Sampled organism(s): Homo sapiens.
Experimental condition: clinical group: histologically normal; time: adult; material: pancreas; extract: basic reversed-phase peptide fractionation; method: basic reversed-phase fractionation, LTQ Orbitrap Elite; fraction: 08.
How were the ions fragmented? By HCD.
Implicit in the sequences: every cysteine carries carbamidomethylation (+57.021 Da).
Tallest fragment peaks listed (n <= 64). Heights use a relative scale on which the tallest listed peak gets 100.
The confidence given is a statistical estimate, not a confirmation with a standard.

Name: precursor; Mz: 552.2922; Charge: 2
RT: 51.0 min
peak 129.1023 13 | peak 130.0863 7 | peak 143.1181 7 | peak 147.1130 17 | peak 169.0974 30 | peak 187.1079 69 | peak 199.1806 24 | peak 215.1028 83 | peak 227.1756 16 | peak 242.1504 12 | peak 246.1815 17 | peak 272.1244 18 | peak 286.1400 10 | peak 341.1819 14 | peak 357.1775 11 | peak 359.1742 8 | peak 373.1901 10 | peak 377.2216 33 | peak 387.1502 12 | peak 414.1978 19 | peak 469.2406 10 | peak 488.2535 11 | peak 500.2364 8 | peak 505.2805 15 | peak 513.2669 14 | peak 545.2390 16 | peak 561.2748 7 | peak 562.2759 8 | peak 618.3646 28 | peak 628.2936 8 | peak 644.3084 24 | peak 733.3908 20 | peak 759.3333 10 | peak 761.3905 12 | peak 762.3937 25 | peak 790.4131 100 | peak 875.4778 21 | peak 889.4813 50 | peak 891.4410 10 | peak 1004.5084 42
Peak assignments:
mz,ion
147.1130,y1
246.1815,y2
377.2216,y3
505.2805,y4
618.3646,y5
733.3908,y6
790.4131,y7
889.4813,y8
1004.5084,y9
215.1028,b2
129.1023,y1-H2O
130.0863,y1-NH3
488.2535,y4-NH3
187.1079,a2
242.1504,internal LQ
272.1244,internal DVG
286.1400,internal GDL
357.1775,internal DLQ
359.1742,internal QMV
373.1901,internal LQM
387.1502,internal DVGD
414.1978,internal GDLQ
Top candidate: VDVGDLQMVK
Match probability: 99%
Elemental formula: C47H82N12O16S | Theoretical neutral mass: 1102.5692 Da | Precursor error: +0.5 ppm | Explained intensity: 70% | Backbone bonds with an ion: 9 of 9 | Protein: Pancreatic triacylglycerol lipase (PNLIP, P16233) | Residues: 407-416 | Taxon: Homo sapiens | Observed mass: 1102.570 Da | Residues whose order the peaks leave open: none